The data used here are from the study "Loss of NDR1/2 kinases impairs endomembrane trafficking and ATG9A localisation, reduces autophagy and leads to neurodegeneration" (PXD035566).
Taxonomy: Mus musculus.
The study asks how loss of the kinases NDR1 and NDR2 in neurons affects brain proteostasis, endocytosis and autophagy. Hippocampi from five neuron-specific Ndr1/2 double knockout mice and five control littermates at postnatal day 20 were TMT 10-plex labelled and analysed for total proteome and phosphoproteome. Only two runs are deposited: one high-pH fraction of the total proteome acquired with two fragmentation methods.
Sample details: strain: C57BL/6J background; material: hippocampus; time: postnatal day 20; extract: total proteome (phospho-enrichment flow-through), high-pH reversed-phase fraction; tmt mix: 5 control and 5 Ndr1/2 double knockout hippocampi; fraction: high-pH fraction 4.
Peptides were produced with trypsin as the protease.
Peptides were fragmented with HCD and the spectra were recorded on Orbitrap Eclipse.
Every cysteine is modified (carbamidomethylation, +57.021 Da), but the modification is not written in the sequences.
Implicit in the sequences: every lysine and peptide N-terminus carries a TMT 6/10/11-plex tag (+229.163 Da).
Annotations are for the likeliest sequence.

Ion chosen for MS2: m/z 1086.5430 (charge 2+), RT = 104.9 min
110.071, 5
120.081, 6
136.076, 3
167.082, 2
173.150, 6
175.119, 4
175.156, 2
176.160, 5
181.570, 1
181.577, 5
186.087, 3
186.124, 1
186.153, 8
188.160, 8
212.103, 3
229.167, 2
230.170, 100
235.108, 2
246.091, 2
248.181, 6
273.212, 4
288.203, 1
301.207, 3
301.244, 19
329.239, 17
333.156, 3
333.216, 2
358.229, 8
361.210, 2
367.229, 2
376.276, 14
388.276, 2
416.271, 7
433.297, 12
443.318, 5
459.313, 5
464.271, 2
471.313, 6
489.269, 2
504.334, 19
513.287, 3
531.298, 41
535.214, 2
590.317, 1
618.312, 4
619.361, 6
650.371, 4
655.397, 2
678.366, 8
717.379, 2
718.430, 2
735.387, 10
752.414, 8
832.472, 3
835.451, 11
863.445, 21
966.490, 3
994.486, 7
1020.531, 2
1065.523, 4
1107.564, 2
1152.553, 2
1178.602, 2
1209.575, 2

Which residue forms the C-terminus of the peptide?
K = lysine.

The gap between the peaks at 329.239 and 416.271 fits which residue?
The residue mass of serine (S) is 87.032, which matches the gap of 87.032.

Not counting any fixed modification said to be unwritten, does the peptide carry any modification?
The answer is no.

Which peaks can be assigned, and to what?
- 376.276: y1 +K
- 433.297: y2 +G
- 504.334: y3 +A
- 619.361: y4 +D
- 718.430: y5 +V
- 832.472: y6 +N
- 1020.531: y8 +GM
- 1107.564: y9 +S
- 1178.602: y10 +A
- 329.239: b1 +V
- 416.271: b2 +S
- 531.298: b3 +D
- 678.366: b4 +F
- 735.387: b5 +G
- 863.445: b6 +Q
- 994.486: b7 +M
- 1065.523: b8 +A
- 1152.553: b9 +S
- 1209.575: b10 +G
- 513.287: b3-H2O
- 717.379: b5-H2O
- 301.244: a1
- 388.276: a2
- 650.371: a4
- 835.451: a6
- 966.490: a7
- 186.087: internal GQ
- 246.091: internal MN
- 333.156: internal FGQ
- 120.081: imm(F)
- 230.170: intact tag

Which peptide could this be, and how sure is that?
VSDFGQMASGMNVDAGK (confidence 99%)

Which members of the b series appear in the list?
b1, b2, b3, b4, b5, b6, b7, b8, b9 and b10.

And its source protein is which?
Microtubule-associated protein 2 (Map2, P20357), residues 1056 to 1072.

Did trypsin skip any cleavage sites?
There are none.

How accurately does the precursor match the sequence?
Referenced to the computed m/z of 1086.5451, the error is -1.9 ppm.